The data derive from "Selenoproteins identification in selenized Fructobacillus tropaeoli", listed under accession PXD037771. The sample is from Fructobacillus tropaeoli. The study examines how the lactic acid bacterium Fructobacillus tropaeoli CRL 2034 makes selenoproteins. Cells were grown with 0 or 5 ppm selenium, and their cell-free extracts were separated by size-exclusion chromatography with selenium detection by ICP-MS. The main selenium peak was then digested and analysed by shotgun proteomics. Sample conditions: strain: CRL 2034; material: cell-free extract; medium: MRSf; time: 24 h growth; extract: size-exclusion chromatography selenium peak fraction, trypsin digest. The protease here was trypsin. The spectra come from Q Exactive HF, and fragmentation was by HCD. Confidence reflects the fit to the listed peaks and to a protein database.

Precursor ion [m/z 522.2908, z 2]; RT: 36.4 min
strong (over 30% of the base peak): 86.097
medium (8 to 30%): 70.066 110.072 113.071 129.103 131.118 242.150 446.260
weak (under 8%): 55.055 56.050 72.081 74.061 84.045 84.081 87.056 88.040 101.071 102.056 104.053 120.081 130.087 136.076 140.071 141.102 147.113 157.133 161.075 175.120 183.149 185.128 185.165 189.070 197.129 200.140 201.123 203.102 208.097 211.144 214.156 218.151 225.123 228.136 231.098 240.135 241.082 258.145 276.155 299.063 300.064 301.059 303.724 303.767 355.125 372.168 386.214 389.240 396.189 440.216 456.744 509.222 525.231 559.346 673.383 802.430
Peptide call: LQENLGLEK
Match confidence: firm, 99%
PTMs: none; Molecular formula: C45H78N12O16; Precursor error: +1.1 ppm; Intensity explained: 58%; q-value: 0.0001; Species: Fructobacillus tropaeoli
Marked peaks: 84.045 is immonium E-H2O, 84.081 is immonium K-NH3, 86.097 is immonium L/I, 87.056 is immonium N, 101.071 is immonium Q, 102.056 is immonium E, 129.103 is y1-H2O, 130.087 is y1-NH3, 147.113 is y1, 200.140 is int(NL-CO), 214.156 is a2, 225.123 is b2-NH3, 228.136 is int(NL), 242.150 is b2, 258.145 is y2-H2O, 276.155 is y2, 389.240 is y3, 446.260 is y4, 456.744 is y8-H2O++, 559.346 is y5, 673.383 is y6, 802.430 is y7